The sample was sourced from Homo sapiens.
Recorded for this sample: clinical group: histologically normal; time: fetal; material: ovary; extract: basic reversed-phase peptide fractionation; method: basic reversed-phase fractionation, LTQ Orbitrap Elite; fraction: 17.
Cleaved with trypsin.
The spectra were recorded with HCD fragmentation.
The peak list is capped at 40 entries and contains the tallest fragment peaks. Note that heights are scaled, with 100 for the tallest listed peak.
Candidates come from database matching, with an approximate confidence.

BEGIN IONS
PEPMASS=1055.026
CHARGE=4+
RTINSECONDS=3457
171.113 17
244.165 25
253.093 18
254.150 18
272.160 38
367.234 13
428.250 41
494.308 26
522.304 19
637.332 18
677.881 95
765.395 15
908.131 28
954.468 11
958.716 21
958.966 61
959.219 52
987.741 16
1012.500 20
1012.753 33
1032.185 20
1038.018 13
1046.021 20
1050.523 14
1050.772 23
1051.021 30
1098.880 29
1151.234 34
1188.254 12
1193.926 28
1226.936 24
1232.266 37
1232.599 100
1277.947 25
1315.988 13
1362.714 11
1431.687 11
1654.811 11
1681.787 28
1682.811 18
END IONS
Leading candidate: AVTLHDQGTAQWADLSSQFYLREEDIGKNRAEVSQPR picked at isotope +1
Certainty: 0.90
Elemental formula: C182H283N55O61
Share of listed intensity explained: 59%
Bonds covered: 9 of 36
Order not fixed by the main ion series: A1-V2, G8-Q11, W12-D14, L15-D25, I26-R37
Fragment annotation: 1232.599 y32^3+ isotope, 677.881 y12^2+, 272.160 b3, 1232.266 y32^3+, 1151.234 y30^3+, 1051.021 prec-NH3^4+ 2nd isotope, 908.131 y23^3+, 1193.926 y31^3+, 494.308 a5, 1277.947 y33^3+, 244.165 a3, 1050.772 prec-NH3^4+ isotope, 1032.185 y26^3+, 522.304 b5, 254.150 b3-H2O, 637.332 b6, 253.093 int HD, 171.113 b2, 765.395 b7, 1050.523 prec-NH3^4+, 367.234 b4-H2O